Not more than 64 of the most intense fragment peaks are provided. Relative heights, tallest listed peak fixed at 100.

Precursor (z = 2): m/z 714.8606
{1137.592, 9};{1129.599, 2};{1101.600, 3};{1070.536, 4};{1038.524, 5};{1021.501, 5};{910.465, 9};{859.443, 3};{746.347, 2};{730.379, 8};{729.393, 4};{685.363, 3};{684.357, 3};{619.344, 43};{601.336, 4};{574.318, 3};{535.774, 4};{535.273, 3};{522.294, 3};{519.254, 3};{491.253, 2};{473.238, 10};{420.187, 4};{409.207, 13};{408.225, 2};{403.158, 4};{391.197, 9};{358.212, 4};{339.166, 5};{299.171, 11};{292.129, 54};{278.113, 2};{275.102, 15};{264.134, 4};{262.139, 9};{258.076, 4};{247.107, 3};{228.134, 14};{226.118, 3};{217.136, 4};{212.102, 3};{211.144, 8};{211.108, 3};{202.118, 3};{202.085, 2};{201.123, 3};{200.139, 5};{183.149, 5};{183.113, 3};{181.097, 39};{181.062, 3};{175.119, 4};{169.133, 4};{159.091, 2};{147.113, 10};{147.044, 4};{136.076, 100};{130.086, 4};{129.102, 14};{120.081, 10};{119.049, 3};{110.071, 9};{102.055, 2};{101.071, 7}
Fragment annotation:
- y1 +K, 147.113
- y2 +D, 262.139
- y3 +F, 409.207
- y4 +L, 522.294
- y5 +P, 619.344
- y7 +YQ, 910.465
- y8 +Q, 1038.524
- y9 +V, 1137.592
- b2 +YQ, 292.129
- b3 +V, 391.197
- b4 +Q, 519.254
- y1-H2O, 129.102
- y1-NH3, 130.086
- y5-H2O, 601.336
- y6-H2O, 729.393
- y6-NH3, 730.379
- y8-NH3, 1021.501
- b2-NH3, 275.102
- a2, 264.134
- int. PL-CO, 183.149
- int. QV-CO, 200.139
- int. PL, 211.144
- int. QP, 226.118
- int. QV, 228.134
- int. PLF, 358.212
- int. QYQ, 420.187
- int. PLFD, 473.238
- imm. Q, 101.071
- imm. F, 120.081
- imm. Y, 136.076
Candidate: YQVQYQPLFDK
Match confidence: 0.99
Formula: C68H97N15O19
Calculated monoisotopic mass: 1427.7085 Da
Explained intensity: 71%
Backbone bonds with an ion: 8 of 10
Source protein: Nucleosome assembly protein NAP-1 (Nap1, Q24150)
Order not fixed by the main ion series: Y1-Q2, Y5-Q6

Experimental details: Species of origin: Drosophila melanogaster. The protease used was trypsin. Setup: Q Exactive, HCD.